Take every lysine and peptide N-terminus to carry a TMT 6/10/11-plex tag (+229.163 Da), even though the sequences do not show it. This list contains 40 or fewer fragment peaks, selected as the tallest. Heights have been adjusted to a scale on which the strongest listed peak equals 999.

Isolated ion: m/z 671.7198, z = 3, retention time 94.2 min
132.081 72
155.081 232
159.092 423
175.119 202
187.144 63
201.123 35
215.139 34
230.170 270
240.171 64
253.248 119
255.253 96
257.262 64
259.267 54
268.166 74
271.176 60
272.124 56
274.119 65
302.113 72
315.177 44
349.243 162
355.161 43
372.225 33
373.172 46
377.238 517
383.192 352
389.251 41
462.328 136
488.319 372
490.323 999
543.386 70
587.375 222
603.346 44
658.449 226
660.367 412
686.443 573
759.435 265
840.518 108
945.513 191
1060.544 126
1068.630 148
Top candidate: FLPVPGIDWVGDVTIR 0.99
Chemical formula: C93[13C]4H150N21[15N]O24; Error: +3.9 ppm; Matched intensity: 91%; Cleavages seen: 13 of 15; Protein: Uncharacterized protein (KIW84_040507, A0A9D5AQX0); Observed mass: 2012.138 Da
Ion assignments: 490.323: b_2, 686.443: b_4, 377.238: b_1, 159.092: imm. W, 660.367: y_6, 488.319: y_4, 383.192: int. PGID, 230.170: cleaved tag, 759.435: y_7, 155.081: int. PG, 658.449: a_4, 587.375: b_3, 175.119: y_1, 945.513: y_8, 349.243: a_1, 1068.630: b_8, 462.328: a_2, 1060.544: y_9, 840.518: b_6, 268.166: int. PGI, 302.113: int. DW, 274.119: int. DW-28, 187.144: int. TI-28, 271.176: y_2-17, 272.124: int. VGD, 373.172: int. GDVT, 603.346: y_5, 389.251: y_3, 201.123: int. VT, 215.139: int. TI, 372.225: y_3-17

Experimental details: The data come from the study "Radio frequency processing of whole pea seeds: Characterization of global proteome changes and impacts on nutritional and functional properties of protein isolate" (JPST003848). The sample under study is from Lathyrus oleraceus subsp. oleraceus. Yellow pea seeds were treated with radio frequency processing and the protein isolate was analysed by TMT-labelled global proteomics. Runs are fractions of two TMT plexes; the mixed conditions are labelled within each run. The sample: material: seed protein isolate. Cleaved with trypsin. Measured on Q Exactive.